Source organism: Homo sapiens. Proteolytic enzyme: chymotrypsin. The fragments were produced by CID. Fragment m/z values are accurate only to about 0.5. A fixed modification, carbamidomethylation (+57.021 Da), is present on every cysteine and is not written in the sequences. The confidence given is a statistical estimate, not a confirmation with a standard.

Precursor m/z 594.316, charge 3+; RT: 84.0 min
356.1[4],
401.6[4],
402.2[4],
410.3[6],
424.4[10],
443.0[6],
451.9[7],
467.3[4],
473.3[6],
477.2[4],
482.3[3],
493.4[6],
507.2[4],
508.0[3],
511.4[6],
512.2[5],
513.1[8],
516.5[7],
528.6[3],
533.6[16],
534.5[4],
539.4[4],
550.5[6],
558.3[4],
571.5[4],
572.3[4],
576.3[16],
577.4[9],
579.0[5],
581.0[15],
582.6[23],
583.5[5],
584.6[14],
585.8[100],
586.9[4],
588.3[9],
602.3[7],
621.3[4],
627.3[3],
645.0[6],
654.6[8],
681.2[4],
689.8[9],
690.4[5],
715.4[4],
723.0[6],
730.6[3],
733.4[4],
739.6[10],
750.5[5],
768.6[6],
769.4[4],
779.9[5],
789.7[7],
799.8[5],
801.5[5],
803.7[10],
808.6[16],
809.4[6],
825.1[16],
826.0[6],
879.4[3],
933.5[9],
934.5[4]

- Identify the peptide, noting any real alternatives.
  ILHLPNLTEEQRNGF
ID confidence: secure, 99%

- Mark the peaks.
    621.3 y5
  750.5 y6
  879.4 y7
  801.5 b7
  581.0 b10++
  808.6 b14++